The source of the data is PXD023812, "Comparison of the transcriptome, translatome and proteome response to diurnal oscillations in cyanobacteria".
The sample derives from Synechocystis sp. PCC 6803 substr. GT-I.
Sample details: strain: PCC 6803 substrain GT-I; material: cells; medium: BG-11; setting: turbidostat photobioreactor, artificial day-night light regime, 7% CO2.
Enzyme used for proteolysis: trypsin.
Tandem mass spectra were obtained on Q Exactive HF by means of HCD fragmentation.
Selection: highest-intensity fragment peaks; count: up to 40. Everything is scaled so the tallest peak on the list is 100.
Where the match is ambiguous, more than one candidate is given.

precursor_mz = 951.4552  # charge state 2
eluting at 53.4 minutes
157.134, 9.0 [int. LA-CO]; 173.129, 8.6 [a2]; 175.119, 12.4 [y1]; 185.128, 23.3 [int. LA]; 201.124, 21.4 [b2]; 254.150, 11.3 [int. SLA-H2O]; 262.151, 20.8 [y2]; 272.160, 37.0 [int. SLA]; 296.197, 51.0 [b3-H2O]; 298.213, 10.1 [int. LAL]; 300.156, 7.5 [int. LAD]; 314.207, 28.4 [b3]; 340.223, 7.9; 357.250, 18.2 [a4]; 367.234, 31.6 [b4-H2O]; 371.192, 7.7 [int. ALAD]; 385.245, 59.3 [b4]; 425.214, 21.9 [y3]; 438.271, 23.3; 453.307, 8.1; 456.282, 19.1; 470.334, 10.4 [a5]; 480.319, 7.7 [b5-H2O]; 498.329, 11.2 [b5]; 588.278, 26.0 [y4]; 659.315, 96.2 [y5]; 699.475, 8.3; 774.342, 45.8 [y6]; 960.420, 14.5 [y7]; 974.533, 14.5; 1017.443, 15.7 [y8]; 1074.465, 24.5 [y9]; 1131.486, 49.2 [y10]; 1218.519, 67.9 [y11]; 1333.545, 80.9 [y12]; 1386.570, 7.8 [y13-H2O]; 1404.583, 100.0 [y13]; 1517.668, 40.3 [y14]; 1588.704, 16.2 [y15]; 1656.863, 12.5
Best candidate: LSLALADSGGGWN[+0.9840]AYYSR
P(correct): 99%
Close rivals: none close
PTMs: deamidation on N13
Monoisotopic mass: 1900.8955 Da
Mass error: +0.2 ppm
Matched intensity: 91%
Organism: Synechocystis sp.
Residues whose order the peaks leave open: L1-S2